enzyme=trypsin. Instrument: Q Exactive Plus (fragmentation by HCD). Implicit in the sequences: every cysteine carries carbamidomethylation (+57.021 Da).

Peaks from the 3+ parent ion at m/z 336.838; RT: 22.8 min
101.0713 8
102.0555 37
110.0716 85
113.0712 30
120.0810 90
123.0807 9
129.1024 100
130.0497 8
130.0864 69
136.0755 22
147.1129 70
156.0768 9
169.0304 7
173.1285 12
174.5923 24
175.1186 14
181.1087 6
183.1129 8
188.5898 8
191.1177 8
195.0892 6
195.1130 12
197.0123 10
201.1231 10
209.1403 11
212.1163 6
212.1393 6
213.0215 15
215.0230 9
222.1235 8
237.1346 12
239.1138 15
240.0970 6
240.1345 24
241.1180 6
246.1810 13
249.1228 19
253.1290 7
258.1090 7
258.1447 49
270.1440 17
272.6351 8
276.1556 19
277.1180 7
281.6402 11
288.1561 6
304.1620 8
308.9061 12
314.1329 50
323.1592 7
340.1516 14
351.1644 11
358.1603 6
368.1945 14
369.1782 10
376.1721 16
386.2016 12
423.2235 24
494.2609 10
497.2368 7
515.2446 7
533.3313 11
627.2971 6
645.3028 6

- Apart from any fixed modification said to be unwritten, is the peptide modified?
  None to report.

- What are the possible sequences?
  1. KEQEAFEK, 99%

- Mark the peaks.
  147.1129 (y1 +K), 276.1556 (y2 +E), 423.2235 (y3 +F), 212.1163 (y3^2+), 494.2609 (y4 +A), 258.1447 (b2 +KE), 386.2016 (b3 +Q), 515.2446 (b4 +E), 129.1024 (y1-H2O), 130.0864 (y1-NH3), 240.1345 (b2-H2O), 241.1180 (b2-NH3), 368.1945 (b3-H2O), 369.1782 (b3-NH3), 497.2368 (b4-H2O), 249.1228 (b4-H2O^2+), 101.0713 (Imm-Q), 102.0555 (Imm-E), 120.0810 (Imm-F)

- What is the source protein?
  NADH dehydrogenase [ubiquinone] 1 alpha subcomplex subunit 8-A (At3g06310, Q9SQT4), residues 96 to 103; number of other genes with the same peptide: 2.

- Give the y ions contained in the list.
  y1, y2, y3 and y4.

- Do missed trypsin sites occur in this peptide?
  The chain stayed uncut after K1, which makes 1.

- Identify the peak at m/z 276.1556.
  It is y2 at m/z 276.1556: the last 2 residues (EK), charge 1+.